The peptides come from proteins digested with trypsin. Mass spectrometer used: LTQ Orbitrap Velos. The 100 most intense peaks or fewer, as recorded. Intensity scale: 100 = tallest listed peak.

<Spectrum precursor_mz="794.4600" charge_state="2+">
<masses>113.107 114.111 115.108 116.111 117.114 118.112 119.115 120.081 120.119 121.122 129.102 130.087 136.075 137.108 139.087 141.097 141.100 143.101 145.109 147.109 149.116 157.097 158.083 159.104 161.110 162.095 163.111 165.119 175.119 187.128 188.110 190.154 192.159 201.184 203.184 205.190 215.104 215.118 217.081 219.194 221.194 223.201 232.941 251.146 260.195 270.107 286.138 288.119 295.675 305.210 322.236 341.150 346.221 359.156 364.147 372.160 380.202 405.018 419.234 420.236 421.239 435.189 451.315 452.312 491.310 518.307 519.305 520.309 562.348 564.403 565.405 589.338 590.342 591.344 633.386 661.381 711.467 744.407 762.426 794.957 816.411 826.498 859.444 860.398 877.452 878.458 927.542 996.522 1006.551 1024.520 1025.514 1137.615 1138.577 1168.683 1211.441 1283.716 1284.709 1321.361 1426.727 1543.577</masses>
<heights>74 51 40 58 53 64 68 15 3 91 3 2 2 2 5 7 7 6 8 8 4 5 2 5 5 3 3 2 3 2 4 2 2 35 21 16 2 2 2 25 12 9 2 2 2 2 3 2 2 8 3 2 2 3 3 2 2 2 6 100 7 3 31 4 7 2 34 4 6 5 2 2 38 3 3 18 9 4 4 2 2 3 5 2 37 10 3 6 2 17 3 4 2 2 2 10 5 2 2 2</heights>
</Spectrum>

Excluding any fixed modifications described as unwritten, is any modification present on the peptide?
Yes, the peptide carries an iTRAQ 8-plex tag on the N-terminus and an iTRAQ 8-plex tag on K9.

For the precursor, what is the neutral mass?
By the relation M = (m/z − 1.00728) × 2, M is 1586.905 Da.

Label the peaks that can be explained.
y1 (451.32); y2 (564.40); y3 (711.47); y4 (826.50); y5 (927.54); y8 (1168.68); b1 (420.24); b2 (519.31); b3 (590.34); b4 (661.38); b5 (762.43); b6 (877.45); b7 (1024.52); b6-H2O (859.44); a2 (491.31); a3 (562.35); a4 (633.39); a7 (996.52); internal-TD (217.08); internal-ATD-H2O (270.11); internal-ATD (288.12); internal-AATD (359.16); internal-TDF (364.15); intact tag (305.21); reporter ion (113.11); reporter ion (114.11); reporter ion (115.11); reporter ion (116.11); reporter ion (117.11); reporter ion (118.11); reporter ion (119.12); reporter ion (120.12); reporter ion (121.12); b1 13C (421.24); b2 13C (520.31); y2 13C (565.41); b3 13C (591.34); b6 13C (878.46)

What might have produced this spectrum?
(itraq8)-DVAATDFIK(itraq8) (almost certain)

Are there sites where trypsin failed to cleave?
Missed cleavages: none.

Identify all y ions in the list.
y1, y2, y3, y4, y5 and y8.